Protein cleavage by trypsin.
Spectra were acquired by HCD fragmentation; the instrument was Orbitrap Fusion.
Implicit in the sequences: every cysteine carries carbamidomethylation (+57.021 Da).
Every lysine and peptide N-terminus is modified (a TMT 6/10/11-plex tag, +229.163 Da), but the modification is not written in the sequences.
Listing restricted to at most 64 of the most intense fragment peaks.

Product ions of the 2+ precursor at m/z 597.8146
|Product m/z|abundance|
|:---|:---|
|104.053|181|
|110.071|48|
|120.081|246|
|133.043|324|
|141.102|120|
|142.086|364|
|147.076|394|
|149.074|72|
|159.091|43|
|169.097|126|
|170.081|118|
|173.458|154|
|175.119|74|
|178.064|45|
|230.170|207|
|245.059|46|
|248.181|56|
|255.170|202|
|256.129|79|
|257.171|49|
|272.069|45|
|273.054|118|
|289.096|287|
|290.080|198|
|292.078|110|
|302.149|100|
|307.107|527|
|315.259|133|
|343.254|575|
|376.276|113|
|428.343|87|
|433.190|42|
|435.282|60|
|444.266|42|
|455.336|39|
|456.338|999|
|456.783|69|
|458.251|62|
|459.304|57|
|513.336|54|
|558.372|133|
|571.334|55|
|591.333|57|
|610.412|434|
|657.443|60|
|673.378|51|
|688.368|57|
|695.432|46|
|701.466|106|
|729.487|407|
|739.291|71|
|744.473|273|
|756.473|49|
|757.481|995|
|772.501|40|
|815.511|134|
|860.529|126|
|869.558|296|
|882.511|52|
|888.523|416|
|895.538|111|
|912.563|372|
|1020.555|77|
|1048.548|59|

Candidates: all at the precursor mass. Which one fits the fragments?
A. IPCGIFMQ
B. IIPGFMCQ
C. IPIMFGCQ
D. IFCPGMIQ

IIPGFMCQ, option B. For the b and y ions, the match counts are 3 for A, 9 for B, 5 for C and 3 for D.

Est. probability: 99%
Annotated peaks: b(2) = 456.338, b(5) = 757.481, b(1) = 343.254, y(2) = 307.107, b(4) = 610.412, b(6) = 888.523, a(5) = 729.487, y(1) = 147.076, Imm-C(cam) = 133.043, y(2)-H2O = 289.096, Imm-F = 120.081, intact tag = 230.170, y(2)-NH3 = 290.080, Imm-M = 104.053, a(1) = 315.259, a(6) = 860.529, internal MC = 292.078, internal PGF = 302.149, a(2) = 428.343, a(7) = 1020.555, y(6) = 739.291, b(7) = 1048.548, internal PGFM = 433.190